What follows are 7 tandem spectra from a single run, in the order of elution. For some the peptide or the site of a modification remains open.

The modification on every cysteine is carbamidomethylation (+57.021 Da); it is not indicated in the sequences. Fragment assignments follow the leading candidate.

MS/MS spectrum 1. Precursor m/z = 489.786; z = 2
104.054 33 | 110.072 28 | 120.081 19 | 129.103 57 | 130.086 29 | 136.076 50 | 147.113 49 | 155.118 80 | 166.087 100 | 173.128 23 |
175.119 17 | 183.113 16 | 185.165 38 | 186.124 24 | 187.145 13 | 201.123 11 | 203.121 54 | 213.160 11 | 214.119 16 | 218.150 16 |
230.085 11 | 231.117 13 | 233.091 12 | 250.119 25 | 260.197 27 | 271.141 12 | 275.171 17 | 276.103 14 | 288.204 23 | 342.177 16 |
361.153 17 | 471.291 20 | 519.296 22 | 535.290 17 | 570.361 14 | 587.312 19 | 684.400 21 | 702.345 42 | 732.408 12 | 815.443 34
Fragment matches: none made
Proposed peptide: unknown
Measured neutral mass: 977.557 Da

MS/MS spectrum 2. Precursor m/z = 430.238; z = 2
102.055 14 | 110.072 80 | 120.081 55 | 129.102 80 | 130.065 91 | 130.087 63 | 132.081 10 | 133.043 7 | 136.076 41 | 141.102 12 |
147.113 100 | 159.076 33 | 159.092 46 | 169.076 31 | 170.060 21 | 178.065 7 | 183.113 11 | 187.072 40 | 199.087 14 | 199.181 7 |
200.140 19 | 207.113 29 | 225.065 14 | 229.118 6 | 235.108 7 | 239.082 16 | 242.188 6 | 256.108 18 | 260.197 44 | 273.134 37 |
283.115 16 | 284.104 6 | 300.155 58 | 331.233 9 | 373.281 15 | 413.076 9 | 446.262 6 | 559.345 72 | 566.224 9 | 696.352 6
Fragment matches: none made
Proposed peptide: unassigned
Measured neutral mass: 858.461 Da

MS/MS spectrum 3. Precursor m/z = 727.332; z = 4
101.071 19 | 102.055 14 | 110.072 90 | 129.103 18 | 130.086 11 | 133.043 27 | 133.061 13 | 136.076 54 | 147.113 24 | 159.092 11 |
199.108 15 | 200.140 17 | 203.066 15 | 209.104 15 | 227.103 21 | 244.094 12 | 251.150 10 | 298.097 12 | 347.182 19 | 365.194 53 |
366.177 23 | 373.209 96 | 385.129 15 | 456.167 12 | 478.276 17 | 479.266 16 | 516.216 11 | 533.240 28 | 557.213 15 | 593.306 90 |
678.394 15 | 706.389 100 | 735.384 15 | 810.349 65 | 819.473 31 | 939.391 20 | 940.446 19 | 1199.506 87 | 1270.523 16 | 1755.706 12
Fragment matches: none made
Proposed peptide: unassigned
Measured neutral mass: 2905.299 Da

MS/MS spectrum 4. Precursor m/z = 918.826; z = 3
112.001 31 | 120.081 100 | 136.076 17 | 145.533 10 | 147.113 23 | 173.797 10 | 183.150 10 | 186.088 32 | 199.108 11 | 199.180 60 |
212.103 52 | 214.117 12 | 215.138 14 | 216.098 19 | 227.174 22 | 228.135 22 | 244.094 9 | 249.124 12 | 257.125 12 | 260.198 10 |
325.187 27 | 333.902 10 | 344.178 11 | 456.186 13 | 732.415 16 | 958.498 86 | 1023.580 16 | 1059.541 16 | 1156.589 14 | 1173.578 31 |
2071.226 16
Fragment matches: [(147.113, "y1"), (260.198, "y2"), (732.415, "y6"), (958.498, "y8"), (1059.541, "y9"), (1173.578, "y10"), (227.174, "b2"), (1156.589, "y10-NH3"), (199.180, "a2"), (186.088, "internal-GQ"), (199.108, "internal-TP"), (212.103, "internal-PN"), (214.117, "internal-NV"), (215.138, "internal-IT"), (216.098, "internal-NT"), (228.135, "internal-NL"), (257.125, "internal-AGQ"), (325.187, "internal-PNL"), (344.178, "internal-ETL"), (120.081, "imm. F")]
Proposed peptide: IITPNLFEAGQIANVNTPETLEEIK
P(correct): 90%
Share of listed intensity explained: 79%
Bonds covered: 7 of 24
Measured neutral mass: 2753.456 Da

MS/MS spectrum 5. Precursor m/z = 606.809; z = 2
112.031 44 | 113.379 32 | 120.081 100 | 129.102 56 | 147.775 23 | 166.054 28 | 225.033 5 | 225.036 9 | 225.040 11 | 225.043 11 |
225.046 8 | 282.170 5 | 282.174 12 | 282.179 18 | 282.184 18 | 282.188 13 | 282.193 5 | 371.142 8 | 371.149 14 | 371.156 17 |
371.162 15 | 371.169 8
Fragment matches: none made
Proposed peptide: none found
Measured neutral mass: 1211.603 Da

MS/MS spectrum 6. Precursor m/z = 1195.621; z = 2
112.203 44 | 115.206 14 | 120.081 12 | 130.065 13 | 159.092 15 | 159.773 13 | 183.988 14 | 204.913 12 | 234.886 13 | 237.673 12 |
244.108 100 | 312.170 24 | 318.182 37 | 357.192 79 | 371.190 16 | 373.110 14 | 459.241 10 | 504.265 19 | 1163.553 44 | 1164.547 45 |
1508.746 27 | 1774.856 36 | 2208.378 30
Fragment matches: [(1163.553, "y10"), (244.108, "b2"), (357.192, "b3"), (504.265, "b4"), (318.182, "internal-GIF"), (120.081, "imm. F"), (159.092, "imm. W"), (1164.547, "y10 13C")]
Proposed peptide: WGIFIPEGLTLPVNLDEDSFK
P(correct): 60%
Other candidates: something else [40%]
Measured neutral mass: 2389.227 Da

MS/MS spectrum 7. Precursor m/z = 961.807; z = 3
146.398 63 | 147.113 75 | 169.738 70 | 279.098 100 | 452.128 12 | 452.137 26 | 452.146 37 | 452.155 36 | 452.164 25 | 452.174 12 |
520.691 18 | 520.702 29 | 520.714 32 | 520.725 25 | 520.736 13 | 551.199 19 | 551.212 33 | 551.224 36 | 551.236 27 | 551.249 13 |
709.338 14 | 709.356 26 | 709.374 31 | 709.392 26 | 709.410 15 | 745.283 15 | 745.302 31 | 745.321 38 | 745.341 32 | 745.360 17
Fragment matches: none made
Proposed peptide: unknown
Measured neutral mass: 2882.399 Da

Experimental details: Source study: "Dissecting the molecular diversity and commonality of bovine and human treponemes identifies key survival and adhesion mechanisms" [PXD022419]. The sample: organism: Treponema pedis; material: cell pellet. The peptides come from proteins digested with trypsin. Which instrument? Q Exactive.